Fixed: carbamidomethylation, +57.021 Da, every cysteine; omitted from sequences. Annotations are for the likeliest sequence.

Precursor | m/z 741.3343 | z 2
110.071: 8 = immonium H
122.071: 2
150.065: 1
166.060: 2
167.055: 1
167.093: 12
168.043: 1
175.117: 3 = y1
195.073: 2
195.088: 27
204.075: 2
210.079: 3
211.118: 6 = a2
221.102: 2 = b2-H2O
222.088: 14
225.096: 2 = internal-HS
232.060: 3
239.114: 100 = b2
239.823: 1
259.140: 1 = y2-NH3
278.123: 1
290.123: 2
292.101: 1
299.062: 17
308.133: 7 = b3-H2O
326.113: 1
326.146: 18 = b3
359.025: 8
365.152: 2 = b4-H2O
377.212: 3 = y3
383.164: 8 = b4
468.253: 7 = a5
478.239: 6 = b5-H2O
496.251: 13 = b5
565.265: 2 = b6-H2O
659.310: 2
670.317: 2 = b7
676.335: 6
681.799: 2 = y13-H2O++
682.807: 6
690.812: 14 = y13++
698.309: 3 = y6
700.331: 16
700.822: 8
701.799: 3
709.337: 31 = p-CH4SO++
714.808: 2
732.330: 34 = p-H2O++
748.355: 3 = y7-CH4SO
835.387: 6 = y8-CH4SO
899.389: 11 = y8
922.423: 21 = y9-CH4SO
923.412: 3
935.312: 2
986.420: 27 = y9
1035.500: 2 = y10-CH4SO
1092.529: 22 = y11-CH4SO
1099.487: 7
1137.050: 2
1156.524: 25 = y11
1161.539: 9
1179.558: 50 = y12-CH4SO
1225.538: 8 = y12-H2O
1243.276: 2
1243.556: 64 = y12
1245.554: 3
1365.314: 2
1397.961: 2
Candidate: THSGLSSNSSM[+15.9949]TTR, 99%
Modifications: oxidation on M11 | Chemical formula: C56H96N20O25S | Monoisotopic mass: 1480.6576 Da | Backbone bonds with an ion: 10 of 13 | Source protein: Sorting nexin-20 (SNX20, Q7Z614) | Location: 45-58 | Species: Homo sapiens | Precursor neutral mass: 1480.654 Da

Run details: The sample under study is from Homo sapiens. The data were collected using HCD fragmentation.